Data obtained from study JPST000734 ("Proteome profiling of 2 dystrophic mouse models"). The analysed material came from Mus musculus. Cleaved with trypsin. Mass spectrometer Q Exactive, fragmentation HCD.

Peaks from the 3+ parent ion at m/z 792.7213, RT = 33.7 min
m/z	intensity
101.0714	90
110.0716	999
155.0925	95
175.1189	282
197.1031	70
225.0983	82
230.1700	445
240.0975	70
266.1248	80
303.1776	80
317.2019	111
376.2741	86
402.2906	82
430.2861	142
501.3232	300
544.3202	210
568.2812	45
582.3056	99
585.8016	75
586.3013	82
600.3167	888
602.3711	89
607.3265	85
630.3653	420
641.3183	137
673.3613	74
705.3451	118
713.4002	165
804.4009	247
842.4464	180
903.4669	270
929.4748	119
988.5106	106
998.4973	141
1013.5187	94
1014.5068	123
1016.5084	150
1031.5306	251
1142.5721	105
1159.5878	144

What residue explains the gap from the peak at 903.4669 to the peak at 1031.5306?
Spacing 128.0637 -> glutamine (Q), residue mass 128.0586.

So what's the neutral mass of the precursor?
2375.142 Da, found by subtracting 1.00728 from the m/z and multiplying the difference by 3.

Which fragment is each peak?
101.0714 [imm. Q], 110.0716 [imm. H], 175.1189 [y1], 197.1031 [int(SH-CO)], 225.0983 [int(SH)], 230.1700 [cleaved tag], 266.1248 [int(HQ)], 303.1776 [y2], 317.2019 [b1], 402.2906 [a2], 430.2861 [b2], 501.3232 [b3], 544.3202 [y4], 602.3711 [a4], 630.3653 [b4], 673.3613 [y5], 713.4002 [b5-CH4SO], 804.4009 [y6], 842.4464 [b6-CH4SO], 903.4669 [y7], 929.4748 [b7-CH4SO], 1013.5187 [y8-H2O], 1014.5068 [y8-NH3], 1016.5084 [b8-CH4SO], 1031.5306 [y8], 1159.5878 [y9]

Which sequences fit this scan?
[TMT6plex]-SLAEM[Oxidation]ESSHQQVMEQLQR 0.99